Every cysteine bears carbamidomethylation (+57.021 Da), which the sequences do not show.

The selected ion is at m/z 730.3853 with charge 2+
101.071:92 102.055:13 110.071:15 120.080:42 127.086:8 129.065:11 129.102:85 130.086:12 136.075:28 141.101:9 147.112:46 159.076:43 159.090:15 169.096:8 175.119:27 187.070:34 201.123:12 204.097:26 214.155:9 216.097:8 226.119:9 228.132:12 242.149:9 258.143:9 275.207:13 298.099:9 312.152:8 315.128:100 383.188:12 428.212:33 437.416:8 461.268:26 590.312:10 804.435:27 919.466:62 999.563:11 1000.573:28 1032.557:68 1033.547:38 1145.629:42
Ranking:
* DAQLLDTLEGEKK (prob. 99%)
PTMs: none
Theoretical neutral mass: 1458.7566 Da
Mass error: -0.4 ppm
Cleavages seen: 9 of 12
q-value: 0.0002
Measured neutral mass: 1458.756 Da
Order not fixed by the main ion series: D1-A2, T7-L8, G10-E11
Peak identities: b3 at 315.128; immonium Q at 101.071; y1-H2O at 129.102; y9 at 1032.557; y8 at 919.466; y1 at 147.112; a2 at 159.076; y10 at 1145.629; b2 at 187.070; b4 at 428.212; y7 at 804.435; y4 at 461.268; immonium E at 102.055; y2 at 275.207; y1-NH3 at 130.086; y5 at 590.312; int(EK) at 258.143; int(QL-CO) at 214.155; b3-NH3 at 298.099; int(QL) at 242.149

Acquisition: The peptides result from digestion with trypsin. MS/MS on Q Exactive, fragmentation by HCD.